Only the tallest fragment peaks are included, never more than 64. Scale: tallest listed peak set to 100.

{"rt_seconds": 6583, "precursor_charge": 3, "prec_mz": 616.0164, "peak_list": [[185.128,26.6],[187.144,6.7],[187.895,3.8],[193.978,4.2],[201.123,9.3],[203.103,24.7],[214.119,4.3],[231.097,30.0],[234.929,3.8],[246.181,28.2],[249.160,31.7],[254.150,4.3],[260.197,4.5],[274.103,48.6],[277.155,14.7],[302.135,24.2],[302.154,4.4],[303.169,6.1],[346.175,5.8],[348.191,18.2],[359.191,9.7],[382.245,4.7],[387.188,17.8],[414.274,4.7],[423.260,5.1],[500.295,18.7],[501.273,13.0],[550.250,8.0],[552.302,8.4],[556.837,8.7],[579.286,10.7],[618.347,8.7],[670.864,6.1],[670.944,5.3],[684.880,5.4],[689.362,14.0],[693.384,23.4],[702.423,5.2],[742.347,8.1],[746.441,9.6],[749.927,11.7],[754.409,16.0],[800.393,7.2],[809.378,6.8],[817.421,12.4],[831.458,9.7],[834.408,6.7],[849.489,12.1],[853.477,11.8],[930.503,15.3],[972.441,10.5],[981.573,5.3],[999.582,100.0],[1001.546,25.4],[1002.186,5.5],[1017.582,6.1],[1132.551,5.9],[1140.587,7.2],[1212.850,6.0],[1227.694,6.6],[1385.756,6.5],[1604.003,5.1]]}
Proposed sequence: AIYLSADIPGVKKEDVK
Match probability: 99%
Modifications: none | Molecular formula: C84H140N20O26 | Monoisotopic mass: 1845.0248 Da | Error: +1.4 ppm | Matched intensity: 45% | Bond coverage: 10 of 16 | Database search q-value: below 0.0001 | Protein: Heat shock protein, Hsp20 family (CT1970, Q8KB28) | Position in protein: 47-63
Peaks accounted for:
mz,ion
185.128,b2
246.181,y2
254.150,internal PGV
274.103,internal SAD
348.191,b3
382.245,internal PGVK
387.188,internal LSAD
423.260,y7++
500.295,y9++
556.837,y10++
618.347,y5
693.384,y13++
746.441,y6
749.927,y14++
831.458,y15++
981.573,y9-H2O
999.582,y9
1227.694,y11
1385.756,y13

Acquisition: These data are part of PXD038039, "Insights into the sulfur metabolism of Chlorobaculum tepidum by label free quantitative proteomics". Derived from Chlorobaculum tepidum TLS. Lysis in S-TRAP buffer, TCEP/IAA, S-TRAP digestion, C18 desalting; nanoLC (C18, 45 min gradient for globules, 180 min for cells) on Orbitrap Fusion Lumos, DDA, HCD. Conditions of this sample: material: whole cell lysate; time: 40 hours post incubation. Protein cleavage by trypsin. The fragments were produced by HCD.